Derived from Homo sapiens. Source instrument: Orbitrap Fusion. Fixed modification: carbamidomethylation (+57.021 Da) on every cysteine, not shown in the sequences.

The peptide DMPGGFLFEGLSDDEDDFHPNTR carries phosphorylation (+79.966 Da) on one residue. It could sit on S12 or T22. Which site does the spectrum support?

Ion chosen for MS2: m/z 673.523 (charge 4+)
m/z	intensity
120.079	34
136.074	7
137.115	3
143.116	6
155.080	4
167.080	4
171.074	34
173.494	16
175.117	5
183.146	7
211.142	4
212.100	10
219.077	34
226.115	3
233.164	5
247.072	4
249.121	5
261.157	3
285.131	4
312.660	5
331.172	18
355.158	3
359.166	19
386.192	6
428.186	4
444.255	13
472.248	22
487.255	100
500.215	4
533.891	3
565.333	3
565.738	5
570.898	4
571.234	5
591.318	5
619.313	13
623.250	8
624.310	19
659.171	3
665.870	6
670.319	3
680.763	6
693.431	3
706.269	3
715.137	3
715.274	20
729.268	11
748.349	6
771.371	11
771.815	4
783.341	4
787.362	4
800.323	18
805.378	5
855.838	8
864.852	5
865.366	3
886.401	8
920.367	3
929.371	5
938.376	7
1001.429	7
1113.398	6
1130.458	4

S12 carries the modification: DMPGGFLFEGLS(ph)DDEDDFHPNTR. The evidence from y4 at 487.255, y5 at 624.310 and y6 at 771.371 fits S12 and not T22.

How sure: 0.99
Assignments:
- y4, 487.255
- a2, 219.077
- immonium F, 120.079
- internal PGGFL, 472.248
- y12-H3PO4 2+, 715.274
- internal PGGF, 359.166
- y5, 624.310
- y14-H3PO4 2+, 800.323
- internal PGGFLF, 619.313
- y6, 771.371
- internal PN, 212.100
- y10 2+, 623.250
- y7, 886.401
- y8, 1001.429
- y16-H3PO4 2+, 938.376
- y6 2+, 386.192
- y11 2+, 680.763
- y1, 175.117
- y9 2+, 565.738
- internal FL-CO, 233.164
- y15-H3PO4 2+, 864.852
- y5 2+, 312.660
- y13-H3PO4 2+, 771.815
- y9, 1130.458
- b2, 247.072
- internal PG, 155.080
- internal FH, 285.131
- b8, 865.366
- internal FL, 261.157